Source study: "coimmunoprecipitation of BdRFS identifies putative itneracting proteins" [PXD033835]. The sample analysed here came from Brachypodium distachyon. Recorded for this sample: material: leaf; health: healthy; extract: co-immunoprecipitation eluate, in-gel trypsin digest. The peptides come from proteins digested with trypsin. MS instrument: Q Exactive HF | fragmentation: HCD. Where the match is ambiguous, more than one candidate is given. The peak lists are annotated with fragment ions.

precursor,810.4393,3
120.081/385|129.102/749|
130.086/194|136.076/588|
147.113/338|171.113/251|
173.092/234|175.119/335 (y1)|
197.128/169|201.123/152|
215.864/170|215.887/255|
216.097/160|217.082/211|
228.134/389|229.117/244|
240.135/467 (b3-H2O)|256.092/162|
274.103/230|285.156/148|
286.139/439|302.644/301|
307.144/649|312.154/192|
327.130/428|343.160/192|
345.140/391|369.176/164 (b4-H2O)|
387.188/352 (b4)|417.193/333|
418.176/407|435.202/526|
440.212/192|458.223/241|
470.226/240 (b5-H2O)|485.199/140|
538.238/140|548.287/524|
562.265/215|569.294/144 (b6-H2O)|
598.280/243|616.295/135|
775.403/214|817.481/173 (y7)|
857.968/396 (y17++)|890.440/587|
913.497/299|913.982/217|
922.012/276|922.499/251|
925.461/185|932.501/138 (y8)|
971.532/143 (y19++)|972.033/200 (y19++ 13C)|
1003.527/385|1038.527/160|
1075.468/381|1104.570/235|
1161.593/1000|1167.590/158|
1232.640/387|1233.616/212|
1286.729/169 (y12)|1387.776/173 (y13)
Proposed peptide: ASVETVQGQAATGALLDKSVNTIR
Reliability: highly likely, 90%
Modifications: none
Formula: C102H177N31O37
Mass error: +1.6 ppm
Intensity explained: 17%
Cleavages seen: 8 of 23
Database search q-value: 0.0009
Protein match: transketolase (LOC100837200, I1H1V5)
Residues: 67-90
Species: Brachypodium distachyon
Neutral mass: 2428.296 Da
Termini: one end was not made by the enzyme